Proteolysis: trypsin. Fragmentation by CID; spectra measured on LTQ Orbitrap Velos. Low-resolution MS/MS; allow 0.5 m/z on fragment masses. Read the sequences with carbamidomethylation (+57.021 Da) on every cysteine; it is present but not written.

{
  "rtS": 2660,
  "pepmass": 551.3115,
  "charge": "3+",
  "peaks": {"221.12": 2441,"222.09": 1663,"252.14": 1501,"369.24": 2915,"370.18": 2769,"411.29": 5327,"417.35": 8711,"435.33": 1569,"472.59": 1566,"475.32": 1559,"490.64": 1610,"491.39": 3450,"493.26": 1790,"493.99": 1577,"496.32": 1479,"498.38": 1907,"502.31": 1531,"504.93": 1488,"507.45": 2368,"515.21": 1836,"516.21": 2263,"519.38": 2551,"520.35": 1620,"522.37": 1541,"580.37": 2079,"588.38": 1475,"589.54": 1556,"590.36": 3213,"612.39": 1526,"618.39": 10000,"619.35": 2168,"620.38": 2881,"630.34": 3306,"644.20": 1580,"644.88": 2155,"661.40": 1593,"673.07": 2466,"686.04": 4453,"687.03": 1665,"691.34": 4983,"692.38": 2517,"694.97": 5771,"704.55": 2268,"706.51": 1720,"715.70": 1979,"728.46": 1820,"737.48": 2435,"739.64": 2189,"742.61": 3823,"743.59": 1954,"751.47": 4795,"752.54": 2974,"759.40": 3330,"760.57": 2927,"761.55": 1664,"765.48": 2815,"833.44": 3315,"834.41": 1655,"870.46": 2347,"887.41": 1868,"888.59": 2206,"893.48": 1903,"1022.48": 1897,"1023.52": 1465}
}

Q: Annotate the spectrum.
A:
493.26 y4
630.34 y5
759.40 y6
887.41 y7
519.38 b4
618.39 b5
765.48 b6
893.48 b7
1022.48 b8
580.37 b9++
694.97 b11++
751.47 b12++
475.32 y4-H2O
612.39 y5-H2O
502.31 b4-NH3
686.04 b11-H2O++
742.61 b12-H2O++
590.36 a5
619.35 b5 isotope
1023.52 b8 isotope

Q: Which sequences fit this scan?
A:
#1 LR[+6.0201]ENVFQEHQTLK[+4.0251] 99%

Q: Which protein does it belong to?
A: Src substrate cortactin (CTTN, Q14247), residues 58 to 70.

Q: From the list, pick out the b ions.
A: b4, b5, b6, b7, b8, b9, b11 and b12.